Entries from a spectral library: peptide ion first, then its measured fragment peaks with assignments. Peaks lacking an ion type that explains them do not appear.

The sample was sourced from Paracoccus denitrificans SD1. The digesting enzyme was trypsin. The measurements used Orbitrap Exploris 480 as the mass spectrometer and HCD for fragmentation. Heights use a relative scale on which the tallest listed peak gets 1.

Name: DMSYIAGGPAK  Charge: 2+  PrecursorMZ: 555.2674
219.080|1.00 [a(2)]
863.461|0.74 [y(9)]
500.283|0.58 [y(6)]
613.366|0.56 [y(7)]
136.076|0.55 [immonium Y]
86.097|0.49 [immonium L/I]
247.075|0.38 [b(2)]
223.108|0.34 [int(SY-CO)]
776.432|0.34 [y(8)]
147.113|0.32 [y(1)]
316.096|0.32 [b(3)-H2O]
429.245|0.30 [y(5)]
129.102|0.23 [y(1)-H2O]
315.202|0.20 [y(3)]
334.106|0.18 [b(3)]
372.224|0.17 [y(4)]
84.081|0.16 [immonium K-NH3]
104.053|0.13 [immonium M]
101.071|0.12 [int(AG-CO)]
130.086|0.11 [y(1)-NH3]
251.102|0.11 [int(SY)]
479.158|0.09 [b(4)-H2O]
283.140|0.06 [int(AGGP)]
88.040|0.06 [a(1)]
364.187|0.03 [int(SYI)]
212.103|0.03 [int(GGP)]
845.453|0.03 [y(9)-H2O]
129.066|0.03 [int(AG)]
Probability: 0.99

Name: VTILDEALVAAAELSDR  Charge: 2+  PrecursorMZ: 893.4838
832.415|1.00 [y(8)]
931.484|0.76 [y(9)]
761.378|0.51 [y(7)]
1044.568|0.50 [y(10)]
1359.677|0.49 [y(13)]
296.197|0.43 [b(3)-H2O]
1115.605|0.42 [y(11)]
1472.768|0.31 [y(14)]
690.341|0.25 [y(6)]
1244.655|0.23 [y(12)]
175.119|0.23 [y(1)]
201.123|0.17 [b(2)]
724.385|0.16 [b(7)-H2O]
742.399|0.13 [b(7)]
490.262|0.12 [y(4)]
619.301|0.11 [y(5)]
183.113|0.10 [b(2)-H2O]
314.208|0.10 [b(3)]
837.472|0.08 [b(8)-H2O]
855.481|0.08 [b(8)]
316.114|0.08 [int(DEA)]
173.129|0.07 [a(2)]
429.198|0.07 [int(LDEA)]
342.204|0.07 [int(ILD)]
377.178|0.06 [y(3)]
427.293|0.06 [b(4)]
1585.838|0.06 [y(15)]
215.139|0.06 [int(TI)]
229.119|0.03 [int(LD)]
671.357|0.03 [b(6)]
358.161|0.03 [int(LDE)]
443.251|0.03 [int(TILD)]
653.348|0.03 [b(6)-H2O]
471.246|0.02 [int(ILDE)]
399.298|0.02 [a(4)]
227.176|0.02 [int(IL)]
290.146|0.02 [y(2)]
Probability: 0.99

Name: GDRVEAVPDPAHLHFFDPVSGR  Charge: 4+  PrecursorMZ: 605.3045
515.293|1.00 [y(5)]
628.299|0.94 [b(6)]
740.378|0.74 [y(13)^2]
727.372|0.73 [b(7)]
846.417|0.37 [y(15)^2]
699.378|0.31 [a(7)]
213.087|0.30 [int(PD)]
1061.519|0.29 [y(9)]
939.452|0.23 [b(9)]
557.265|0.22 [b(5)]
924.457|0.19 [y(8)]
564.615|0.18 [y(15)^3]
777.387|0.17 [y(7)]
185.092|0.15 [int(PD-CO)]
258.151|0.14 [y(5)^2]
399.223|0.12 [int(VEAV)]
600.313|0.12 [a(6)]
1174.599|0.12 [y(10)]
319.172|0.11 [y(3)]
556.300|0.11 [int(PAHLH)]
306.157|0.10 [int(PAH)]
494.257|0.10 [y(13)^3 13C]
797.890|0.09 [y(14)^2]
171.113|0.09 [int(AV)]
419.241|0.09 [int(PAHL)]
175.119|0.09 [y(1)]
493.921|0.08 [y(13)^3]
747.879|0.07 [b(14)^2]
251.150|0.06 [int(HL)]
692.352|0.06 [y(12)^2 13C]
418.241|0.06 [y(4)]
691.853|0.06 [y(12)^2]
703.367|0.06 [int(PAHLHF)]
314.655|0.05 [b(6)^2]
232.140|0.05 [y(2)]
532.263|0.05 [y(14)^3]
459.223|0.05 [int(FDPV)]
531.762|0.04 [y(9)^2 13C]
531.262|0.04 [y(9)^2]
Probability: 0.99